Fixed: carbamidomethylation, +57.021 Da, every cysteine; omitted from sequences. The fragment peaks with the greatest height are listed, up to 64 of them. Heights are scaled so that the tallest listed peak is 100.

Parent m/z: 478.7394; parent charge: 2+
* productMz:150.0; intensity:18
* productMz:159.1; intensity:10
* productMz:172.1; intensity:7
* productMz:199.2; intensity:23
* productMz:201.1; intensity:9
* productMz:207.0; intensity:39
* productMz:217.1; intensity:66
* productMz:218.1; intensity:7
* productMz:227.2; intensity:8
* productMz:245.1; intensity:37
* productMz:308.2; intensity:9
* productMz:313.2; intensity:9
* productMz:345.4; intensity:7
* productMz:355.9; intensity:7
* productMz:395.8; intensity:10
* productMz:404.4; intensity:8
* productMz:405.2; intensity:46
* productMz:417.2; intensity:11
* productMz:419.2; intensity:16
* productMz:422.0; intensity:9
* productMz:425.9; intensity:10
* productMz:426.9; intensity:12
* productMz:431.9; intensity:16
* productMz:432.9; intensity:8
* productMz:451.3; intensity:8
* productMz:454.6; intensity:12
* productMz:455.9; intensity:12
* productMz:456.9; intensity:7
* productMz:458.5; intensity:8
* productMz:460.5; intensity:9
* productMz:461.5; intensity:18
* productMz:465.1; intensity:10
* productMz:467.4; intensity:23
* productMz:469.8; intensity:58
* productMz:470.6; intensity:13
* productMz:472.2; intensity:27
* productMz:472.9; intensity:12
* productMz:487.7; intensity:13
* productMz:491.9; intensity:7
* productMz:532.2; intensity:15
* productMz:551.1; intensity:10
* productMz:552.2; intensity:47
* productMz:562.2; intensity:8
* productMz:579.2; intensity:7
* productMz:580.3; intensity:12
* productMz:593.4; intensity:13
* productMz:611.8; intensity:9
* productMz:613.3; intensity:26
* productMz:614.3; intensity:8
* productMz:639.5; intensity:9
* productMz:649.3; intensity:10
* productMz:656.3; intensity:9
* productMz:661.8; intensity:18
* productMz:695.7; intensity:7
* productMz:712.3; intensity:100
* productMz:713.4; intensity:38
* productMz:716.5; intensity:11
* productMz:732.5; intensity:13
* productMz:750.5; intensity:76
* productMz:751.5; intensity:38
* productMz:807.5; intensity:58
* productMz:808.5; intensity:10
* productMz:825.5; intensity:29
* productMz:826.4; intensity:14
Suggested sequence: MLVHAPTGM 99%
Calculated monoisotopic mass: 955.4619 Da
Mass error: +2.4 ppm
Explained intensity: 60%
Bond coverage: 7 of 8
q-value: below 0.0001
From protein: FHA domain-containing protein (H641_03992, U1GJU4)
Neutral mass: 955.464 Da
Peak labels: {"150.0": "y1", "207.0": "y2", "217.1": "a2", "227.2": "b2-18", "245.1": "b2", "308.2": "y3", "405.2": "y4", "469.8": "precursor-18^2", "552.2": "b5", "613.3": "y6", "614.3": "y6 13C", "649.3": "b6", "712.3": "y7", "713.4": "y7 13C", "732.5": "b7-18", "750.5": "b7", "751.5": "b7 13C", "807.5": "b8", "808.5": "b8 13C", "825.5": "y8", "826.4": "y8 13C"}

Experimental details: The origin of the sample is Cutibacterium granulosum DSM 20700. Digestion was done with trypsin. For these measurements the instrument was Orbitrap Fusion Lumos and fragmentation was done by CID. Fragments were measured at unit resolution, so match them within 0.5 m/z.